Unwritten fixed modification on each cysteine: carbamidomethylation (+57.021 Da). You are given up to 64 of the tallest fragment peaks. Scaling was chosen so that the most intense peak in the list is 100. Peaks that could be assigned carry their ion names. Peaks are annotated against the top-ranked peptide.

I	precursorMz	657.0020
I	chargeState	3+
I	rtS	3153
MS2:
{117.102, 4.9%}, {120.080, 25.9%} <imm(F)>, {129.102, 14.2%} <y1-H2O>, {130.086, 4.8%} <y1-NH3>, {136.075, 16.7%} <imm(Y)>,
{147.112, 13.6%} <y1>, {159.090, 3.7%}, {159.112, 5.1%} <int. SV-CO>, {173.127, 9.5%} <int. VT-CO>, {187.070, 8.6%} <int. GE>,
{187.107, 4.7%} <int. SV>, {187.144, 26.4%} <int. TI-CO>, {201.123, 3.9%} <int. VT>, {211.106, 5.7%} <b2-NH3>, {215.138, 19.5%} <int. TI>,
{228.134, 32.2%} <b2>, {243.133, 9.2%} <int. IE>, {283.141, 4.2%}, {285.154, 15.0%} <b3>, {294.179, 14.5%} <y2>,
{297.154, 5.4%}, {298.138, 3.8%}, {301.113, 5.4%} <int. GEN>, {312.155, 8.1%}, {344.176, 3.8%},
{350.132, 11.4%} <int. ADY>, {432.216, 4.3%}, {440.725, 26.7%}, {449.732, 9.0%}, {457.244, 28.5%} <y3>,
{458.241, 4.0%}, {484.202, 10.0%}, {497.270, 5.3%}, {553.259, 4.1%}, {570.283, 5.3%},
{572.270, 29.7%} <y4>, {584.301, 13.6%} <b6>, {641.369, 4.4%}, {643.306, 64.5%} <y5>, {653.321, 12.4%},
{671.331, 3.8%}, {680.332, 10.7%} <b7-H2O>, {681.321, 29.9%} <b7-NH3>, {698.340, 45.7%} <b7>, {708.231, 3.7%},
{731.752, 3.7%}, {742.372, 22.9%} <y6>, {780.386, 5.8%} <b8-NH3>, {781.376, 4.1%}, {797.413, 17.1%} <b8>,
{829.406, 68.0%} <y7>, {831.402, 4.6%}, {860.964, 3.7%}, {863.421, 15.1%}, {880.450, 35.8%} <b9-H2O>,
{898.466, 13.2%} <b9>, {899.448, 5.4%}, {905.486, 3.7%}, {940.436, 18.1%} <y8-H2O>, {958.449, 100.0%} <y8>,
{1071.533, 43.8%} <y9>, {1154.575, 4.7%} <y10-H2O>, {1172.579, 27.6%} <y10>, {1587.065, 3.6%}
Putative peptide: VQGLGENVTIESVADYFK
Probability: 0.99
Runners-up: none close
Modifications: none | Elemental formula: C88H137N21O30 | Precursor error: +0.1 ppm | Explained intensity: 83% | Organism: Homo sapiens | Precursor neutral mass: 1967.984 Da

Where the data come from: The sample analysed here came from Homo sapiens. Peptides were fragmented with HCD.